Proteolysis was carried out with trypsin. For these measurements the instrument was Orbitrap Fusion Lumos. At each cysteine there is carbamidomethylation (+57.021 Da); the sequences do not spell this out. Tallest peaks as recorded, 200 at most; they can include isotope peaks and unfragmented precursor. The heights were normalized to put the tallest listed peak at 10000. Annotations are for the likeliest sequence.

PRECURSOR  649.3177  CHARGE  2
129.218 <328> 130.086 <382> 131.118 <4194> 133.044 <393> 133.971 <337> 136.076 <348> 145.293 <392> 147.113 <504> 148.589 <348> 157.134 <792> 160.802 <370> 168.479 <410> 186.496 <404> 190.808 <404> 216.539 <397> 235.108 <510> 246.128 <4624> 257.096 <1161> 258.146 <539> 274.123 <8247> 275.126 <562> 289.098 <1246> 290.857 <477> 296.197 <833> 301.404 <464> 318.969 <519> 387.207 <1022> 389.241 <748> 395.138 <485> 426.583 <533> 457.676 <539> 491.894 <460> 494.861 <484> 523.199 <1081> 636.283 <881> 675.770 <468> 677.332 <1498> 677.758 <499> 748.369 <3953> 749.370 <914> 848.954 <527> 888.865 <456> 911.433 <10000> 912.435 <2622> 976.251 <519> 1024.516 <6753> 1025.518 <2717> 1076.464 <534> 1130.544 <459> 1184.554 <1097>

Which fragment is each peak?
y1	147.113
y3	389.241
y5	677.332
y6	748.369
y7	911.433
y8	1024.516
y9	1184.554
b2	274.123
b3	387.207
y1-NH3	130.086
y2-H2O	258.146
a2	246.128
int(YA)	235.108
int(CQ)	289.098
int(YAC)	395.138
int(YACQ)	523.199
imm. C(cam)	133.044
imm. Y	136.076
b2 iso1	275.126
y6 iso1	749.370
y7 iso1	912.435
y8 iso1	1025.518

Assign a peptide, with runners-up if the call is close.
* LCIYACQIEK - confident, 99%

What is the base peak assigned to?
m/z 911.433, ion y7, the last 7 residues (YACQIEK), charge 1+.

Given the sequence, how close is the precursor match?
We calculate m/z 649.3176, so the error is +0.2 ppm.